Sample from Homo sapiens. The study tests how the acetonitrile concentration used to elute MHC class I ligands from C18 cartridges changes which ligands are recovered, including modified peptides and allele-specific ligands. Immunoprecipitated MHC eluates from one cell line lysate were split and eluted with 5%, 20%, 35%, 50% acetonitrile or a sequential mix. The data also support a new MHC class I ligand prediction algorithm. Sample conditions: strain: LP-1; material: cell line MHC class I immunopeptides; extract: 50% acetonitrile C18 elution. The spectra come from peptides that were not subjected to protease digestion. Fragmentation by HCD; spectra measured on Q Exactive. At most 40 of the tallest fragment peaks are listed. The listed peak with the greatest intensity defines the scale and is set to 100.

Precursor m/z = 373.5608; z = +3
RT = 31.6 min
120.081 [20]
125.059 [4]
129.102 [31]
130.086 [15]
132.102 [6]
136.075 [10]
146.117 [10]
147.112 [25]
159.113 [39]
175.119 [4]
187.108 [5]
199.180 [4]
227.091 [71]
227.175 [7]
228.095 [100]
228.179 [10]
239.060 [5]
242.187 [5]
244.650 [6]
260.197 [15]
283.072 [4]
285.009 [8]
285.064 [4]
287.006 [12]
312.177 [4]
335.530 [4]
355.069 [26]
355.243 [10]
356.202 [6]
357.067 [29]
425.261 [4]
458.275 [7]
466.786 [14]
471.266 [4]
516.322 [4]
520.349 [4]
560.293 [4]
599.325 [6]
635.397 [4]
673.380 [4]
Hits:
- SVRQQFLLK: confident, 99%
Formula: C51H87N15O13
Precursor mass error: -0.2 ppm
Bond coverage: 6 of 8
Protein: Rab3 GTPase-activating protein non-catalytic subunit (RAB3GAP2, Q9H2M9)
Protein positions: 1211-1219
Species: Homo sapiens
Precursor neutral mass: 1117.661 Da
Order taken from the database: R3-Q4, F6-L7
Marked peaks: 120.081 is imm. F, 129.102 is y1-H2O, 130.086 is y1-NH3, 147.112 is y1, 159.113 is a2, 187.108 is b2, 242.187 is y2-H2O, 260.197 is y2, 458.275 is y7-NH3^2+, 466.786 is y7^2+, 471.266 is b4, 516.322 is y8^2+, 520.349 is y4, 560.293 is int RQQF, 599.325 is b5